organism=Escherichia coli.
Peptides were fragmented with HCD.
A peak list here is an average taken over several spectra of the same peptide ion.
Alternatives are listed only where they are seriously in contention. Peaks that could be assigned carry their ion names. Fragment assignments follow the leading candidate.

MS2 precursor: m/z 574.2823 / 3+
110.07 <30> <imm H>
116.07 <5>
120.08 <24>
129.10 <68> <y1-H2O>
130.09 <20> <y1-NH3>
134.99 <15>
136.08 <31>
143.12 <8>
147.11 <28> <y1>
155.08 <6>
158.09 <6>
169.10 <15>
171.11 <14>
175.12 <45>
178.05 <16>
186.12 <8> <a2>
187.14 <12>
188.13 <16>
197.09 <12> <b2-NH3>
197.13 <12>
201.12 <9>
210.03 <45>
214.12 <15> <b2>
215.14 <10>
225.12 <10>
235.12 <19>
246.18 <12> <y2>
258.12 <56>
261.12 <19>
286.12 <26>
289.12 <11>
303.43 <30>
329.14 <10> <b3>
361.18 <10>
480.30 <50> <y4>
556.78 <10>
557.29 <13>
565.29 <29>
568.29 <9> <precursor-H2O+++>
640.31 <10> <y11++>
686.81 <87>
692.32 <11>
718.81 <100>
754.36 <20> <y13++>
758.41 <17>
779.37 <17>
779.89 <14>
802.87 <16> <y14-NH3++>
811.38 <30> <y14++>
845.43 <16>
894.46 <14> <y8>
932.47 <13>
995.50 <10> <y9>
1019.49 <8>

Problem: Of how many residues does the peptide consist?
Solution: It contains 15 residues.

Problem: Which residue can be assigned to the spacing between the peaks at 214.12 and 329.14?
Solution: With a residue mass of 115.03, aspartate (D) matches the gap of 115.02.

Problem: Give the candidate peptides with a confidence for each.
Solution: VNDIM(ox)HTGDEIPHVK
Assignment confidence: confident, 99%
Lower-ranked matches: -

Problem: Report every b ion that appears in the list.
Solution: b2 and b3.

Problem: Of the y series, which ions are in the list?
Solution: y1, y2, y4, y8, y9, y11, y13 and y14.